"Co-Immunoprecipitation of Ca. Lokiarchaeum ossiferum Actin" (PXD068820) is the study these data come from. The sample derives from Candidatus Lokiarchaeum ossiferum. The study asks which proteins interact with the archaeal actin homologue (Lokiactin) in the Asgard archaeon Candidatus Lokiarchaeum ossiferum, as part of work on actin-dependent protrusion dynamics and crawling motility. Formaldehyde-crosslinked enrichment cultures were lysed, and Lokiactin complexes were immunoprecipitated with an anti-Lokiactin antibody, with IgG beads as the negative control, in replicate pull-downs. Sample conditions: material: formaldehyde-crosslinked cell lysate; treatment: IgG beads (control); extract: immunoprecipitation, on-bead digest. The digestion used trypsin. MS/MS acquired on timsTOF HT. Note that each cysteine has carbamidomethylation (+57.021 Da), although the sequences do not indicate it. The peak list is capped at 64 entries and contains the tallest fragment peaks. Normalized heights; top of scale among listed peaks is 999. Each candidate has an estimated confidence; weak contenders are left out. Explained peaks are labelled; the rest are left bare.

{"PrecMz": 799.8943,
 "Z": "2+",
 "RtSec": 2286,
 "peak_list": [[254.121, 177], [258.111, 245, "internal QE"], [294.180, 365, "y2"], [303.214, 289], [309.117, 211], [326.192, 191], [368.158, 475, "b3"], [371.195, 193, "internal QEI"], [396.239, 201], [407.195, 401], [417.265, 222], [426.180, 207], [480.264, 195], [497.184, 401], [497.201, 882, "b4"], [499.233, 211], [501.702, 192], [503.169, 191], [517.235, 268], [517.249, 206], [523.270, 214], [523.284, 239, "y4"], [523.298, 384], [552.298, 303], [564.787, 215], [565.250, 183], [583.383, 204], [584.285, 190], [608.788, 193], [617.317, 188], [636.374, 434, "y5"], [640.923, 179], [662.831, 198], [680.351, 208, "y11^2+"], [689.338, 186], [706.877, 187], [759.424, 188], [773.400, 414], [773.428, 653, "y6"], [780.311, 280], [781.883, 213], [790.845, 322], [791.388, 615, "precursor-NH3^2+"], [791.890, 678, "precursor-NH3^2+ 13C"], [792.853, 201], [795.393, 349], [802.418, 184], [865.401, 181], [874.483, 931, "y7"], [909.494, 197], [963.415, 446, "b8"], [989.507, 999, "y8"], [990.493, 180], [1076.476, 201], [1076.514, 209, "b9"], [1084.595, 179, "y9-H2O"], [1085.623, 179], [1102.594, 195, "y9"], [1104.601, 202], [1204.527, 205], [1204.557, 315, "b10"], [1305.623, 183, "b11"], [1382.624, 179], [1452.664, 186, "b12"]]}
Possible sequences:
  [-17.0265]-QQQEIDTHIQTFK, probability 0.99
PTMs: cyclisation to pyroglutamate on the N-terminus; Elemental formula: C70H107N19O24; Precursor mass error: +0.3 ppm; Share of listed intensity explained: 46%; Backbone bonds with an ion: 11 of 12; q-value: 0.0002; Protein's organism: Candidatus Lokiarchaeum; Measured neutral mass: 1597.774 Da; Stretches of unproven order: Q1-Q2